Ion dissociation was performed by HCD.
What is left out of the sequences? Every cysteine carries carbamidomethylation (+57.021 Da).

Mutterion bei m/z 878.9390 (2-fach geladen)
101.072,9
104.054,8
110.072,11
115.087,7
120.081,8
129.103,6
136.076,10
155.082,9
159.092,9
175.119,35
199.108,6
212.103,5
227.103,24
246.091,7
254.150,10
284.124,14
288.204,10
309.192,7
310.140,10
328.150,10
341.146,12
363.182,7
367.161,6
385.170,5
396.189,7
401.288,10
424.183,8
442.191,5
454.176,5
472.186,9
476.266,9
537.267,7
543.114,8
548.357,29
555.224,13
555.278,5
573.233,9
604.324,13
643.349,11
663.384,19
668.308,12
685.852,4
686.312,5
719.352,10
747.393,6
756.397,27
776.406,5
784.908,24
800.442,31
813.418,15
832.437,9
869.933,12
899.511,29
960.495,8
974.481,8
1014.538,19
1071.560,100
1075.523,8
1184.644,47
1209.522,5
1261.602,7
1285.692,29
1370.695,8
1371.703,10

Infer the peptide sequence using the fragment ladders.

Converting the precursor at m/z 878.9390 (2+) to neutral mass gives 1755.863 Da.

y ladder from the C-terminus, baseline water + proton = 19.018:
y1 175.119: +156.101 = R
y2 288.204: +113.085 = L/I
y3 401.288: +113.084 = L/I
y4 548.357: +147.069 = F
y5 663.384: +115.027 = D
y6 800.442: +137.058 = H
y7 899.511: +99.069 = V
y8 1014.538: +115.027 = D
y9 1071.560: +57.022 = G
y10 1184.644: +113.084 = L/I
y11 1285.692: +101.048 = T
Mass difference, last y ion to MH+: 471.18 = a gap (residues unknown)

The b-ion series, read from the N-terminus, with a start of 1.007 (one proton):
b 246.091: +245.084 = a gap consistent with M + N
b 472.186: +226.095 = a gap consistent with E + P
b 573.233: +101.047 = T
b 686.312: +113.079 = L/I
b 1209.522: +523.210 = a gap (residues unknown)

These steps get as far as (245.084 Da)(226.095 Da)TLGDVHDFLLR, leaving the gaps open. Read L as L or I.

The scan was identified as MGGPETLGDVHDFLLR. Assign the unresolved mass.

- MGG: calculated 245.083, observed 245.084
- PE: calculated 226.095, observed 226.095
Peptide mass: 1755.861 Da (calculated).

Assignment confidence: 99%
Annotation:
- 104.054: imm. M
- 110.072: imm. H
- 120.081: imm. F
- 155.082: internal-GP
- 175.119: y(1)
- 199.108: internal-PE-CO
- 212.103: internal-GGP
- 227.103: internal-PE
- 246.091: b(3)
- 284.124: internal-GPE
- 288.204: y(2)
- 310.140: internal-PET-H2O
- 328.150: internal-PET
- 341.146: internal-GGPE
- 385.170: internal-GPET
- 401.288: y(3)
- 454.176: b(5)-H2O
- 472.186: b(5)
- 548.357: y(4)
- 555.224: b(6)-H2O
- 573.233: b(6)
- 643.349: y(11)++
- 663.384: y(5)
- 668.308: b(7)-H2O
- 686.312: b(7)
- 747.393: y(13)-H2O++
- 756.397: y(13)++
- 784.908: y(14)++
- 800.442: y(6)
- 813.418: y(15)++
- 869.933: precursor-H2O++
- 899.511: y(7)
- 1014.538: y(8)
- 1071.560: y(9)
- 1184.644: y(10)
- 1209.522: b(12)
- 1285.692: y(11)